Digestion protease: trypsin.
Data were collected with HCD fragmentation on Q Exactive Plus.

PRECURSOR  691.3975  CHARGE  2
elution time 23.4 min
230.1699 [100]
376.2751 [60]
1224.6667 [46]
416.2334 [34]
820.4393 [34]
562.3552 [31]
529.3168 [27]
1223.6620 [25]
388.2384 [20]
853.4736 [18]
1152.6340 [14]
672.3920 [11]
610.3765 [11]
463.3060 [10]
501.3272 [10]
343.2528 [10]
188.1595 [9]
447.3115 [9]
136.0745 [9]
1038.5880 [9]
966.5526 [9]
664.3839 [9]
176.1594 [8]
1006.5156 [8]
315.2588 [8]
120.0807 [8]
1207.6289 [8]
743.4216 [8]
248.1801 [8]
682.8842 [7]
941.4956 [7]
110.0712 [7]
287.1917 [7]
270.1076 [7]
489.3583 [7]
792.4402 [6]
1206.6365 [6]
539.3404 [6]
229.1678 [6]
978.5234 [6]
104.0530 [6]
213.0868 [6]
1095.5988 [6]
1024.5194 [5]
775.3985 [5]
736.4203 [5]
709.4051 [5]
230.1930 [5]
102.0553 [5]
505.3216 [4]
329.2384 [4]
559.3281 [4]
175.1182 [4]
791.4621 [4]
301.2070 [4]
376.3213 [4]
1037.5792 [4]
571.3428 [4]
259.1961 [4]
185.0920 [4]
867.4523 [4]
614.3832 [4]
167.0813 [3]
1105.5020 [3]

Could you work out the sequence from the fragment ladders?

The precursor is at m/z 691.3975, its charge is 2+, and its neutral mass is 1380.780 Da.

The y series goes from the C-terminus, and its starting value is water plus a proton (19.018):
y1 376.2751: +357.2573 = K(+229.16)
y2 562.3552: +186.0801 = W
y4 853.4736: +291.1184 = a gap that fits Q + Y (order open)
y5 966.5526: +113.0790 = L/I
y6 1095.5988: +129.0462 = E
Remainder from the last y ion to MH+: 286.19 = G with the terminal +229.16

The b series goes from the N-terminus, and its starting value is a proton (1.007):
b1 287.1917: +286.1844 = G with the terminal +229.16
b2 416.2334: +129.0417 = E
b3 529.3168: +113.0834 = L/I
b5 820.4393: +291.1225 = a gap that fits Q + Y (order open)
b6 1006.5156: +186.0763 = W
Step from the final b ion to the whole peptide (MH+ - H2O): 357.26 = K(+229.16)

From these steps alone: (+229.16)-GEL(291.1225 Da)WK(+229.16). L is written for L/I.

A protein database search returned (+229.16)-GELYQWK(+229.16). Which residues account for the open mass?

291.1225 Da is YQ, whose residues add up to 291.122.
Peptide mass: 1380.781 Da (calculated).

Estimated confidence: 0.95
Matched peaks:
* 376.2751 = y1
* 562.3552 = y2
* 853.4736 = y4
* 966.5526 = y5
* 1095.5988 = y6
* 287.1917 = b1
* 416.2334 = b2
* 529.3168 = b3
* 820.4393 = b5
* 1006.5156 = b6
* 259.1961 = a1
* 388.2384 = a2
* 501.3272 = a3
* 792.4402 = a5
* 978.5234 = a6
* 682.8842 = precursor-NH3^2
* 102.0553 = immonium E
* 136.0745 = immonium Y
* 230.1699 = intact tag